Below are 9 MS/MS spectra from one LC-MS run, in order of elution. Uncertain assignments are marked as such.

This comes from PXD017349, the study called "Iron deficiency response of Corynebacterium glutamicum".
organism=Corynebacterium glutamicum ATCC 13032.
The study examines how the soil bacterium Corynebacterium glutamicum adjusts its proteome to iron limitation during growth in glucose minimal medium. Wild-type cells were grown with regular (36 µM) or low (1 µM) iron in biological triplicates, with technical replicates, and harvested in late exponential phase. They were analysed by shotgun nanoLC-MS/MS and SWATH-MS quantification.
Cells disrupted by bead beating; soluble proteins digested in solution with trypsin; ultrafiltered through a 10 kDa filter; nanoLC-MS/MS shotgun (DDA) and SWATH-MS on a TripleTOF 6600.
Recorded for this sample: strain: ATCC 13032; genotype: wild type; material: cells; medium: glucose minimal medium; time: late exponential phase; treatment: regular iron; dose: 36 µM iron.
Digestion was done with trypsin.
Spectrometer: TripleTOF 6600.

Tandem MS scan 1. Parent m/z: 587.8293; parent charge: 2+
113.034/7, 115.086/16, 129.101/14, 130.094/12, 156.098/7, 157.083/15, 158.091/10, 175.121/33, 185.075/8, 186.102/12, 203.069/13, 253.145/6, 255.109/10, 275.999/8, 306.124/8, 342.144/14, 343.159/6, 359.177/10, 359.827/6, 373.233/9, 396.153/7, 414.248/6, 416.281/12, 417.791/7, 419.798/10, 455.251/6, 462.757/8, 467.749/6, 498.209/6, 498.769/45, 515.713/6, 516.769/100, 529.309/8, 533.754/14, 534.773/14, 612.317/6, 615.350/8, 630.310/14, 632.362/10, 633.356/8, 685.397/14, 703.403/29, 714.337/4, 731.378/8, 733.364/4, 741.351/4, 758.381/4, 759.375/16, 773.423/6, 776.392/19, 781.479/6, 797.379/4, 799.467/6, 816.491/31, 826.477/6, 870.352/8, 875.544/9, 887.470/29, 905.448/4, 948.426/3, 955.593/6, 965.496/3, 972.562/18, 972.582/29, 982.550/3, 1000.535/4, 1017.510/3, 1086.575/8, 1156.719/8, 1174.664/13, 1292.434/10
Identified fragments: no ion series assigned
Top candidate: none found

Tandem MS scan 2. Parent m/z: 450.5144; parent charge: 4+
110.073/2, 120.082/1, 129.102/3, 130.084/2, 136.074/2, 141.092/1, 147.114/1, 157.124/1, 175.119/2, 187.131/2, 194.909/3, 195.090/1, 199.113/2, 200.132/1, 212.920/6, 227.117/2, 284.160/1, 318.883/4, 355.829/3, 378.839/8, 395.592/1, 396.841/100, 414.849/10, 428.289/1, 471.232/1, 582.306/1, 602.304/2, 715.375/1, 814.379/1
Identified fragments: no ion series assigned
Top candidate: unassigned

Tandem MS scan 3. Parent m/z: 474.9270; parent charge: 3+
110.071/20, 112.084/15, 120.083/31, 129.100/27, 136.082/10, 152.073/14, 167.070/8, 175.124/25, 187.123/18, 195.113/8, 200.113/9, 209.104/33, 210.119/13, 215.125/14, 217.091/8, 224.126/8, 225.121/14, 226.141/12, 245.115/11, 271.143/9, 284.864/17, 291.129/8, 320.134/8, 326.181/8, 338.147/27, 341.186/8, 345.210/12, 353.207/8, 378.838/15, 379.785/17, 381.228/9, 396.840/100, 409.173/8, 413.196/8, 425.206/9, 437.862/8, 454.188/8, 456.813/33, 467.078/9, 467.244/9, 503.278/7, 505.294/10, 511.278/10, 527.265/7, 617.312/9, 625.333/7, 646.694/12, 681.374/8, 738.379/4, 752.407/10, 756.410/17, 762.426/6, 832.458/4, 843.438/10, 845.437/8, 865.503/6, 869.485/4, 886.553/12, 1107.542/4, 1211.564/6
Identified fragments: 511.28 (y4), 681.37 (y6 +AV), 752.41 (y7 +A), 865.50 (y8 +L), 110.07 (immonium H)
Top candidate: GQIQMLAAVAHQR (65%)

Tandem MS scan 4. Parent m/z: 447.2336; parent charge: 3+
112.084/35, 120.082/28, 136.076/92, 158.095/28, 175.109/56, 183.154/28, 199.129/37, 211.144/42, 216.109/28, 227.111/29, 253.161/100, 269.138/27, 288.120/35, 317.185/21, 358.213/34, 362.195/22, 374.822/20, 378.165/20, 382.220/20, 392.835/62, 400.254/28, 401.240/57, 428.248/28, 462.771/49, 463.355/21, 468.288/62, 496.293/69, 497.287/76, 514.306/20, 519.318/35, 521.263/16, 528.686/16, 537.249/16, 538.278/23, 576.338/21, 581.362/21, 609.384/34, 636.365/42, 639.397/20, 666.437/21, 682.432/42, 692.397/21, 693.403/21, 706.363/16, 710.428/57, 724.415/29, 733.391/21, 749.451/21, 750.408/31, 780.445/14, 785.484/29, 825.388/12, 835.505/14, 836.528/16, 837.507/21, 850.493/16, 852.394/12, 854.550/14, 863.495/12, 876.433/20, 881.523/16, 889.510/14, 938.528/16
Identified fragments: no ion series assigned
Top candidate: unidentified

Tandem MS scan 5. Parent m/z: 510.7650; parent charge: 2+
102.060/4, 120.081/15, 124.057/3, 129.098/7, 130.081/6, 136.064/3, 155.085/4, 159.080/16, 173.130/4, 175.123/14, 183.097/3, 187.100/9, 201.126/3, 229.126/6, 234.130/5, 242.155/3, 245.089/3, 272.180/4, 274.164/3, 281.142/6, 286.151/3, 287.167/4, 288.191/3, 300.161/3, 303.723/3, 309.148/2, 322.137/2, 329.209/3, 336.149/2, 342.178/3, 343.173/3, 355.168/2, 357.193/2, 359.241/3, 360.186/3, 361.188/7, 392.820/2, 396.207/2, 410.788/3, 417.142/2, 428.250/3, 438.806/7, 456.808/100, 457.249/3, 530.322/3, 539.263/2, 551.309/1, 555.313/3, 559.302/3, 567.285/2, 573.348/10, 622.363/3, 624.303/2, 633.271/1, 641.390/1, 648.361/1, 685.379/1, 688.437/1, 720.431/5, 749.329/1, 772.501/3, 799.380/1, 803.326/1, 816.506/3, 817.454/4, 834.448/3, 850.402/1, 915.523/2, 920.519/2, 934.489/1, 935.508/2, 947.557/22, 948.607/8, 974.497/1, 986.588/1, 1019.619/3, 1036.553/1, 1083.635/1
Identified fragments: 573.35 (y4), 720.43 (y5 +F), 834.45 (y6 +N), 457.25 (y3-NH3), 120.08 (immonium F)
Top candidate: GENFVWLR (60%)

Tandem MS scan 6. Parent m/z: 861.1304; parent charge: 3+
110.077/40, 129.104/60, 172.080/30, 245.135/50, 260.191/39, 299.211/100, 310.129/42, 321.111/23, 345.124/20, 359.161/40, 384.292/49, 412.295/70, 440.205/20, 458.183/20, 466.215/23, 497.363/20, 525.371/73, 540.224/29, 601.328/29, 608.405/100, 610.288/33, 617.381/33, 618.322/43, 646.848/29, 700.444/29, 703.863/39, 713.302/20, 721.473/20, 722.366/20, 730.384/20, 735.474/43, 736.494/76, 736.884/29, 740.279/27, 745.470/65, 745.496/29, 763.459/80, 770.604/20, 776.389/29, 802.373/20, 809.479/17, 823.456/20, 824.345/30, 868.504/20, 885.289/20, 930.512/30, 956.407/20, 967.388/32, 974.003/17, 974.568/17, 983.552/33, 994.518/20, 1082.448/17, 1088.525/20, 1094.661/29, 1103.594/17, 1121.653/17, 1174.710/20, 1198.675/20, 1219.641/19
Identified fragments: 763.46 (y6), 703.86 (b12 2+)
Top candidate: FLVETESPAYRITVDPFRVSVR (50%)

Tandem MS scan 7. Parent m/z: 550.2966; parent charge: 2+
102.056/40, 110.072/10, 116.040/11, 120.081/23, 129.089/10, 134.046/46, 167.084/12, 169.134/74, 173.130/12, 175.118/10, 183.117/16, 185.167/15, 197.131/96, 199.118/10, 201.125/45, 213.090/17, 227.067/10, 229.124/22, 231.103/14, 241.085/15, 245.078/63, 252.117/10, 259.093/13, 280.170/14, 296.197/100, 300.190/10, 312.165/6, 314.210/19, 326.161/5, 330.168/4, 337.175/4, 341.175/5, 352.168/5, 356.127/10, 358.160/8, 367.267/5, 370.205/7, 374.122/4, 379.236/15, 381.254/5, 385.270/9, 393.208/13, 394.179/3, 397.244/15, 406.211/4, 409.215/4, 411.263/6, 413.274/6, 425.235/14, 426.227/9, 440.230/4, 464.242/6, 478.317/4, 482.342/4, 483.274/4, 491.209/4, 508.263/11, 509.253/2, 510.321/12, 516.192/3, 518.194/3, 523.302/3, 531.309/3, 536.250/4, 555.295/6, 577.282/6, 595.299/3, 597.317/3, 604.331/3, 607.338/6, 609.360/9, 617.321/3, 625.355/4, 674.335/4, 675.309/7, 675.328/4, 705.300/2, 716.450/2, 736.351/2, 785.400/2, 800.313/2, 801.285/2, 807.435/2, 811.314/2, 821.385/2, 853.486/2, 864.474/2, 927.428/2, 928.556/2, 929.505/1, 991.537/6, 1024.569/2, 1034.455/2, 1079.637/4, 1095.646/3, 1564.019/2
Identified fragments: 134.05 (y1 +D), 491.21 (y4 +VEE), 201.13 (b2 +IS), 314.21 (b3 +L), 413.27 (b4 +V), 510.32 (b5 +P), 245.08 (y2-H2O), 374.12 (y3-H2O), 183.12 (b2-H2O), 296.20 (b3-H2O), 173.13 (a2), 358.16 (internal-VEE), 102.06 (immonium E)
Top candidate: ISLVPVVEED (65%)

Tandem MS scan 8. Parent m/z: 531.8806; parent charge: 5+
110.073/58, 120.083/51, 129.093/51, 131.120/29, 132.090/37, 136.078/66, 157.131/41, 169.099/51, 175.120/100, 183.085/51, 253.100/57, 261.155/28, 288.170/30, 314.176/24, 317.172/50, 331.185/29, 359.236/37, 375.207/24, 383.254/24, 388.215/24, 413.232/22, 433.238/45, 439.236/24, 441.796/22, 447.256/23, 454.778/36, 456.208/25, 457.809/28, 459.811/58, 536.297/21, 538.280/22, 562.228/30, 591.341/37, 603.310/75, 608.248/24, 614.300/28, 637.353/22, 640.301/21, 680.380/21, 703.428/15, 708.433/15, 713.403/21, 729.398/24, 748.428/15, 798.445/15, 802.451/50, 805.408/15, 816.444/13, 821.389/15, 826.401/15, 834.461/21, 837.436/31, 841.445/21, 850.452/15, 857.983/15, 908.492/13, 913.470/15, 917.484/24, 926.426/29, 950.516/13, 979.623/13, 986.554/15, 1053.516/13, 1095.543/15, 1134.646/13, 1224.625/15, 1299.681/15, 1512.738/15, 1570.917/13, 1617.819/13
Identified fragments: 175.12 (y1 +R), 359.24 (y3 +LA), 603.31 (y5 +ED), 802.45 (y7 +AK), 986.55 (y9 +IA), 805.41 (y21 3+), 713.40 (y6-H2O), 1053.52 (b9-H2O), 826.40 (b14-H2O 2+), 110.07 (immonium H), 136.08 (immonium Y)
Top candidate: LQATYDHLEERIAEIAAKEDLAR (40%)

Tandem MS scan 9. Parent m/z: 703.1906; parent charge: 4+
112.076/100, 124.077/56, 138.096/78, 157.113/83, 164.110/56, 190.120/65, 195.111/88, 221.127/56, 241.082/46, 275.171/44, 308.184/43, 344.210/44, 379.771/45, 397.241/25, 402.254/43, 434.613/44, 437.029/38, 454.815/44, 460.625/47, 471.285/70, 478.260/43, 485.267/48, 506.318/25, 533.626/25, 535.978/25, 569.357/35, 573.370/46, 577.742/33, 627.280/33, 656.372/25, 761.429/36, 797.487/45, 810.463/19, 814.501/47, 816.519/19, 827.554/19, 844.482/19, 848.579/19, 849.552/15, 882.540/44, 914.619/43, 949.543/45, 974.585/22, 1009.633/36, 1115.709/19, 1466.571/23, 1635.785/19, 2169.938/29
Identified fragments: no ion series assigned
Top candidate: no reliable match